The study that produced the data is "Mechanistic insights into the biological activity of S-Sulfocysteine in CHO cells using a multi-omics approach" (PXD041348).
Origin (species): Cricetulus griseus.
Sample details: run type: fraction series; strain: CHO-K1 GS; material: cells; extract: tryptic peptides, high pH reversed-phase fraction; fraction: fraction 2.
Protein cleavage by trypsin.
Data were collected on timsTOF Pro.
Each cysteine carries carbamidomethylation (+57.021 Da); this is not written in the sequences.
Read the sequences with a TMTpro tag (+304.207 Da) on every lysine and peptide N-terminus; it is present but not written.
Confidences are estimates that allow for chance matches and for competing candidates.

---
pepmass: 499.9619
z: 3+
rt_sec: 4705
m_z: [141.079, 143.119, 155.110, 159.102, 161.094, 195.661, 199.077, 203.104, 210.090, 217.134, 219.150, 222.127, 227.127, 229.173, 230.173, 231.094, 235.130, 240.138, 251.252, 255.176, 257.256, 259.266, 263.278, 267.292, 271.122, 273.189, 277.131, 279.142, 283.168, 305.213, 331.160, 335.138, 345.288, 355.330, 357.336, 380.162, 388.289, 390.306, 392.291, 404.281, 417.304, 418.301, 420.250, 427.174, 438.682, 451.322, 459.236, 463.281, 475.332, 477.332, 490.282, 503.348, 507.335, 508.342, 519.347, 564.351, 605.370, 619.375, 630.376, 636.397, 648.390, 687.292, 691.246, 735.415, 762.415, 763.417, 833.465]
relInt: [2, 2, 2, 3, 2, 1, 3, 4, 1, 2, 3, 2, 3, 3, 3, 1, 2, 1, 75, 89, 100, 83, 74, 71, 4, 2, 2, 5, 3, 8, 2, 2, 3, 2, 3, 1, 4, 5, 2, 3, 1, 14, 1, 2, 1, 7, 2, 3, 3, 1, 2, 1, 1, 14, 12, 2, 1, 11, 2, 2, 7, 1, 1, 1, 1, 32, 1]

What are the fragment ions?
- y1 +K, 451.322
- y2 +G, 508.342
- y3 +Q, 636.397
- b1 +I, 418.301
- b2 +T, 519.347
- b3 +E, 648.390
- b4 +D, 763.417
- y3-NH3, 619.375
- y5-NH3, 833.465
- b3-H2O, 630.376
- a1, 390.306
- tag ion, 305.213

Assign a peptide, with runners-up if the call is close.
ITEDVQGK
Confidence: 99%

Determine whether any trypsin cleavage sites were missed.
Zero missed sites.

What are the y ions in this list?
y1, y2 and y3.

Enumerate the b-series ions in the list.
b1, b2, b3 and b4.

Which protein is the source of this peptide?
Small ribosomal subunit protein eS1 (RPS3A, A0A8C2MDS0), residues 91 to 98.